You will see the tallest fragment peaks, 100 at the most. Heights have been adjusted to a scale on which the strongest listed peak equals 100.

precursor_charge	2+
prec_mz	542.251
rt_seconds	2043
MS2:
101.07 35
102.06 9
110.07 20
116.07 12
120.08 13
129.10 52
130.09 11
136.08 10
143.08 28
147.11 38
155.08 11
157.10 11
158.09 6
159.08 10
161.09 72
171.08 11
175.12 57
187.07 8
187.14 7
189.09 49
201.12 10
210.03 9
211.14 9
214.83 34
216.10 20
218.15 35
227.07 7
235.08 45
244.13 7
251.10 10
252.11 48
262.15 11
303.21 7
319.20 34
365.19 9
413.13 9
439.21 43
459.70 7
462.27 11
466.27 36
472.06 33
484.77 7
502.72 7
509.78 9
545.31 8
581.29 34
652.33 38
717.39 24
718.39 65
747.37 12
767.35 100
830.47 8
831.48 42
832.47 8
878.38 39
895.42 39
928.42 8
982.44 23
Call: TSQDADFTAK (prob. 0.99)
Modifications: none | Calculated monoisotopic mass: 1082.4880 Da | Explained intensity: 55% | Backbone bonds with an ion: 9 of 9 | Precursor neutral mass: 1082.487 Da | Order not shown by the fragments: none
Peak labels: 767.35 is y7 | 161.09 is a2 | 129.10 is y1-H2O | 189.09 is b2 | 439.21 is y8-H2O 2+ | 895.42 is y8 | 878.38 is y8-NH3 | 147.11 is y1 | 652.33 is y6 | 466.27 is y4 | 218.15 is y2 | 101.07 is Q immonium | 319.20 is y3 | 581.29 is y5 | 982.44 is y9 | 216.10 is int SQ | 120.08 is F immonium | 130.09 is y1-NH3 | 171.08 is b2-H2O | 201.12 is y2-NH3 | 159.08 is int DA-CO | 187.07 is int DA

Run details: Protease used: trypsin. Which instrument? Q Exactive HF.